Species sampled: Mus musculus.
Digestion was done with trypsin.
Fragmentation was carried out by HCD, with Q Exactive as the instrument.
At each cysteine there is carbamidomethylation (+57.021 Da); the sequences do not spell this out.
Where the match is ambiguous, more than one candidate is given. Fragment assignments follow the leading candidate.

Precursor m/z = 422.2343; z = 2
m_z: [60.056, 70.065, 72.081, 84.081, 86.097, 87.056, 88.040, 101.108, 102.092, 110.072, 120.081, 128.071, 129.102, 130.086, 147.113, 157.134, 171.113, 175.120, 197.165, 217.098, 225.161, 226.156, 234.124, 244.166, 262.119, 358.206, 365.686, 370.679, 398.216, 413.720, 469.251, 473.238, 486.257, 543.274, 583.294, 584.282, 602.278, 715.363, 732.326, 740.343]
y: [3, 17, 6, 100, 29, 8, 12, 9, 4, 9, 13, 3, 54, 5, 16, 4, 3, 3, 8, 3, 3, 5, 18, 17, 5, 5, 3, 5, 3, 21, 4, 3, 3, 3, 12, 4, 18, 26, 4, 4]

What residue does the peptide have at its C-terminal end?
K = lysine.

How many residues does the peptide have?
The peptide has 7 residues.

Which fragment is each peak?
y(1) +K at 147.113, y(2) +P at 244.166, y(3) +N at 358.206, y(4) +D at 473.238, y(5) +E at 602.278, y(6) +L at 715.363, b(4) at 486.257, y(1)-18 at 129.102, y(1)-17 at 130.086, y(2)-18 at 226.156, b(2)-17 at 225.161, a(1) at 101.108, parent-17(2+) at 413.720, P immonium at 70.065, K-17 immonium at 84.081, L/I immonium at 86.097, N immonium at 87.056, D immonium at 88.040

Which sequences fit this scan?
#1 KLEDNPK	99%